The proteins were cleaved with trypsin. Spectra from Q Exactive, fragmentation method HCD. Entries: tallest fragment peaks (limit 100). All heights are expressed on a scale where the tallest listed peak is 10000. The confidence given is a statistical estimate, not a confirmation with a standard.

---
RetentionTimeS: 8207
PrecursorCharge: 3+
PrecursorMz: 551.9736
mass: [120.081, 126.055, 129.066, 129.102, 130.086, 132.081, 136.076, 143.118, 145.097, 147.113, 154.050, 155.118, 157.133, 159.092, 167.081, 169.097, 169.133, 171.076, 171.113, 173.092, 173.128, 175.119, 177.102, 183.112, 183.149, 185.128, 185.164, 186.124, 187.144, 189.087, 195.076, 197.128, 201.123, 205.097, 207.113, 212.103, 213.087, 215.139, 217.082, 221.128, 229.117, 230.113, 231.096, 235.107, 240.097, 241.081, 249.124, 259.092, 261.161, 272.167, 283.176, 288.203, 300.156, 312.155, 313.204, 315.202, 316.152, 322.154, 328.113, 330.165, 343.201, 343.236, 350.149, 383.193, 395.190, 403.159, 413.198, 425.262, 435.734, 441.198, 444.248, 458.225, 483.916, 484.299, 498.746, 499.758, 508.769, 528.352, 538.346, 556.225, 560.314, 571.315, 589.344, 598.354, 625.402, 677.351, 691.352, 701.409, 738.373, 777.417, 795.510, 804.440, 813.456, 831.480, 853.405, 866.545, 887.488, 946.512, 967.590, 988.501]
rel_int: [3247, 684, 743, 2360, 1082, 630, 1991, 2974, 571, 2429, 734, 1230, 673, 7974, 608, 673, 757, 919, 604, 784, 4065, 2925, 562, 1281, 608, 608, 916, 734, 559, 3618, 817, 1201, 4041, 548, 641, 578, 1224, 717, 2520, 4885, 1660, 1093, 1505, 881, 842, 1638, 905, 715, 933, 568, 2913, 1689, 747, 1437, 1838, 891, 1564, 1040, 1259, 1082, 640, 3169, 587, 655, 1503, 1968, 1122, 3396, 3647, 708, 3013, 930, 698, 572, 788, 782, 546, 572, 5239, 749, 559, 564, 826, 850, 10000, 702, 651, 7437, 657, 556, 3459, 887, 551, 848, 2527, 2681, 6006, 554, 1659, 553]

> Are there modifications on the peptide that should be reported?
Yes, it is modified: carbamidomethylation on K12.

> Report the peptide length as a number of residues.
It has 15 residues.

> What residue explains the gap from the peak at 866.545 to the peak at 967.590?
Between the peaks lies a gap of 101.045, matching threonine (T), for which the residue mass is 101.048.

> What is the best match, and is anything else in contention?
EESIDLTAGIPK(cam)PVK
Match probability: 90%

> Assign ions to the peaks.
129.102	y1-H2O
130.086	y1-NH3
147.113	y1
212.103	internal-TAG-H2O
230.113	internal-TAG
231.096	a2
241.081	b2-H2O
259.092	b2
312.155	internal-ESI-H2O
313.204	y5++
316.152	internal-SID
328.113	b3-H2O
330.165	internal-ESI
343.236	y3
425.262	y8-NH3++
441.198	b4-H2O
484.299	y9++
528.352	y4
556.225	b5-H2O
589.344	y11-H2O++
598.354	y11++
625.402	y5
795.510	y7
866.545	y8
967.590	y9

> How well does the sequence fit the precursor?
Computed m/z 551.9734, giving +0.3 ppm error.